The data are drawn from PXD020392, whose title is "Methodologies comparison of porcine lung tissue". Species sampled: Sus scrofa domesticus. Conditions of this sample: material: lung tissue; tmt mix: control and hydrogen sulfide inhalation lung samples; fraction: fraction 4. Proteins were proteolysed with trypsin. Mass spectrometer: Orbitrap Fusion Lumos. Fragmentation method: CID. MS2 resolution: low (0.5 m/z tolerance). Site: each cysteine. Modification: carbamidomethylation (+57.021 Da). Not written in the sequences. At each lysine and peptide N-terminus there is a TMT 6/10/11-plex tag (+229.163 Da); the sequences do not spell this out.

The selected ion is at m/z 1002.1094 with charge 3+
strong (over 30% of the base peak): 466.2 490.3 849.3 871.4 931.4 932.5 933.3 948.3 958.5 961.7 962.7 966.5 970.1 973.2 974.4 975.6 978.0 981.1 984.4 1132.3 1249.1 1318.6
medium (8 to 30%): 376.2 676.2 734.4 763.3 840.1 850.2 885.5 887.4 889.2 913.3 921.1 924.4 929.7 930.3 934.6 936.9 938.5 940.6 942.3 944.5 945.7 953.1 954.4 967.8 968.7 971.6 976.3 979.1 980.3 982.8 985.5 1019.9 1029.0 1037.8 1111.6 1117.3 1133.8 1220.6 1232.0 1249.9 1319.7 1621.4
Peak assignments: 931.4 y6; 849.3 b5; 1318.6 b10; 1249.1 b21-H2O++; 932.5 y6 isotope; 1132.3 b8; 490.3 y2; 466.2 y6++; 734.4 b4; 936.9 y15++; 1319.7 b10 isotope; 376.2 y1; 1037.8 b17++; 1621.4 b13; 1220.6 y9; 676.2 y3; 763.3 y4; 850.2 b5 isotope
Top candidate: QCSEDPDAGESSEYDSSPASWNK (99%)
Modifications: only the fixed ones | Formula: C119[13C]8H188N30[15N]2O50S | Calculated monoisotopic mass: 3003.3082 Da | Mass error: -0.6 ppm | Share of listed intensity explained: 29% | Bond coverage: 11 of 22 | Measured neutral mass: 3003.306 Da | Order taken from the database: Q1-E4, P6-A8, G9-E10, S11-E13, D15-S17, P18-A19